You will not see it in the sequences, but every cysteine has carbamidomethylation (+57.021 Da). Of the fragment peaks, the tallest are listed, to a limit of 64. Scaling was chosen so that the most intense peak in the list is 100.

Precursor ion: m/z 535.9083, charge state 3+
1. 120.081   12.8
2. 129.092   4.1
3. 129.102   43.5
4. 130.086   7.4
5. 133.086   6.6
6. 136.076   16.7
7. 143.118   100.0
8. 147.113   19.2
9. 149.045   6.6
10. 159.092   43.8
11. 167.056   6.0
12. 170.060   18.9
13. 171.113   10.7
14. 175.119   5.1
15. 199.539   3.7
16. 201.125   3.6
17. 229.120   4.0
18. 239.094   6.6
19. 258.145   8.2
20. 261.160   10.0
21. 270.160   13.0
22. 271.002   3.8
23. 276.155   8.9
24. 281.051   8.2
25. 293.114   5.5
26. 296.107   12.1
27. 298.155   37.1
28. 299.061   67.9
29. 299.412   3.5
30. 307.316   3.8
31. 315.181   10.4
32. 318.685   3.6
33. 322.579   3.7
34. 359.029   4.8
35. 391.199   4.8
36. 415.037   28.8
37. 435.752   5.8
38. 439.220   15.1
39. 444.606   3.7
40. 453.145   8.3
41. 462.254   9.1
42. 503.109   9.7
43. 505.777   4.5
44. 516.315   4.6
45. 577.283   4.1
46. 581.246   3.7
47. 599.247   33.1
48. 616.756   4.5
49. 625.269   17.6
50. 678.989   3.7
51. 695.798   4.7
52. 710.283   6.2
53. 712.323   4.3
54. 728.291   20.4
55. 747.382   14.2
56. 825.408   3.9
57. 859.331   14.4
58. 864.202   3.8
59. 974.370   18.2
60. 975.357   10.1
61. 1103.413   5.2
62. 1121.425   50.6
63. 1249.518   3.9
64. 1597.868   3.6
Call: GLWKFDMECYEK
Match probability: 50%
Alternatives: GIWKFDMECYEK (prob. 50%)
Ions assigned (best match):
143.118: a2
1121.425: y8
159.092: Imm-W
129.102: y1-H2O
599.247: y4
728.291: y5
147.113: y1
974.370: y7
625.269: y9^2+
136.076: Imm-Y
439.220: y3
859.331: y6
747.382: b6
120.081: Imm-F
171.113: b2
315.181: internal WK
276.155: y2
453.145: internal ECY
258.145: y2-H2O
130.086: y1-NH3
710.283: y5-H2O
293.114: internal YE
1103.413: y8-H2O
391.199: internal KFD
616.756: y9-NH3^2+
1249.518: y9
581.246: y4-H2O

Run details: The biological material was derived from Mus musculus. For digestion, trypsin was used. Instrument | Orbitrap Fusion.